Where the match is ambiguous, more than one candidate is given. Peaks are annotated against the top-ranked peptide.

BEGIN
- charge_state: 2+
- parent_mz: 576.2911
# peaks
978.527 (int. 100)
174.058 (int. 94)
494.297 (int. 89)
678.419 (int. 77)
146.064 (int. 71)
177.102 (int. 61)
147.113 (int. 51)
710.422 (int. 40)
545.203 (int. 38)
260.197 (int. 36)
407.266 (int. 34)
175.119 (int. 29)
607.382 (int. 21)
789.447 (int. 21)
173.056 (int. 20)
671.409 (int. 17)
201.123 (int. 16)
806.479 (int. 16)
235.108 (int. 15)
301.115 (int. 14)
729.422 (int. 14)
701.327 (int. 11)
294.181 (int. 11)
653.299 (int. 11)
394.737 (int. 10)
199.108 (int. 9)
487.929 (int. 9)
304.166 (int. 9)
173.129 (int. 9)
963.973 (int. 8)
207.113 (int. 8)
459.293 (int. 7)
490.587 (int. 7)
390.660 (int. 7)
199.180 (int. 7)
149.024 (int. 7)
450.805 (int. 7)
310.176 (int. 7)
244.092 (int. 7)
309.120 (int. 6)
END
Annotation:
mz,ion
147.113,y1 +K
260.197,y2 +L
407.266,y3 +F
494.297,y4 +S
607.382,y5 +L
678.419,y6 +A
806.479,y7 +Q
978.527,y9 +GD
174.058,b1 +(ac)-M
545.203,b5
789.447,y7-NH3
394.737,y7-H2O^2
146.064,a1
173.056,GD internal
173.129,LS-CO internal
201.123,LS internal
207.113,SF-CO internal
235.108,SF internal
244.092,DQ internal
301.115,GDQ internal
Call: (ac)-MGDQALSFLK (prob. 0.99)
Modifications: acetylation on the N-terminus; Theoretical neutral mass: 1150.5692 Da; Precursor mass error: -1.4 ppm; Protein match: ADP/ATP translocase 1 (Slc25a4, P48962); Protein positions: 1-10; Taxon: Mus musculus; Residues whose order the peaks leave open: G2-D3

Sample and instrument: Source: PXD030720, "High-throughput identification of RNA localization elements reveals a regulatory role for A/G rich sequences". Sample source (organism): Mus musculus. Recorded for this sample: material: RNA pull-down eluate from differentiated neuronal cell lysate; extract: desthiobiotinylated RNA affinity purification. The enzyme used for digestion was trypsin. MS instrument: Q Exactive HF. Multiply charged fragments may be listed at their singly charged m/z, since the data were charge-deconvoluted.